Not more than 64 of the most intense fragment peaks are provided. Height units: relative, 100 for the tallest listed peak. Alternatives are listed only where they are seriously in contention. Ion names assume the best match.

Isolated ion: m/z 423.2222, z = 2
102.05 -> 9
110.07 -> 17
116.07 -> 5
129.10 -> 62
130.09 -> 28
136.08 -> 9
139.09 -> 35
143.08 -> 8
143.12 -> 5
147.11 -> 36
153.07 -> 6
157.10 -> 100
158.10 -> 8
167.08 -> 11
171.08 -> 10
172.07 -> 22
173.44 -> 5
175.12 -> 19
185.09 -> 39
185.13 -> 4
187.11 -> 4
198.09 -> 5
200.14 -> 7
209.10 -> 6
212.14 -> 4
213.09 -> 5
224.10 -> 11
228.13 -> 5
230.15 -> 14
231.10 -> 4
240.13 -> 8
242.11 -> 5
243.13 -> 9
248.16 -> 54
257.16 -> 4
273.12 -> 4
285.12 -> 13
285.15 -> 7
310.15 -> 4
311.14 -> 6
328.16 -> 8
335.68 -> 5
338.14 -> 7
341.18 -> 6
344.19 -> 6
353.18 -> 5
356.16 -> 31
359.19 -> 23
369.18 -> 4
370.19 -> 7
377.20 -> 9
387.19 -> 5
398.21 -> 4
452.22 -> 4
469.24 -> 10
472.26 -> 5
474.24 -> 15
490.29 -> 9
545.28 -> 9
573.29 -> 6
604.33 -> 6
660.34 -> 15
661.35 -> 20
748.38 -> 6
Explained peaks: [(147.11, "y1 +K"), (248.16, "y2 +T"), (377.20, "y3 +E"), (490.29, "y4 +L"), (604.33, "y5 +N"), (661.35, "y6 +G"), (748.38, "y7 +S"), (185.09, "b2 +(+26)-AS"), (242.11, "b3 +G"), (356.16, "b4 +N"), (469.24, "b5 +L"), (129.10, "y1-H2O"), (130.09, "y1-NH3"), (230.15, "y2-H2O"), (359.19, "y3-H2O"), (167.08, "b2-H2O"), (224.10, "b3-H2O"), (338.14, "b4-H2O"), (452.22, "b5-NH3"), (157.10, "a2"), (328.16, "a4"), (172.07, "int(GN)"), (200.14, "int(NL-CO)"), (213.09, "int(ET-H2O)"), (228.13, "int(NL)"), (231.10, "int(ET)"), (243.13, "int(LE)"), (285.15, "int(GNL)"), (102.05, "immonium E")]
Sequences that fit: {"(+26)-ASGNLETK": "probable"}
Mods: an acetaldehyde adduct on the N-terminus | Calculated monoisotopic mass: 844.4290 Da | Precursor error: +0.9 ppm | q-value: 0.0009 | Measured neutral mass: 844.430 Da | Order not fixed by the main ion series: none

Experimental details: The biological source of the sample is Mus musculus. Conditions of this sample: material: cerebral cortex; treatment: naive (no nerve injury); fraction: 5. The protease used was trypsin. Acquisition: HCD on Orbitrap Fusion.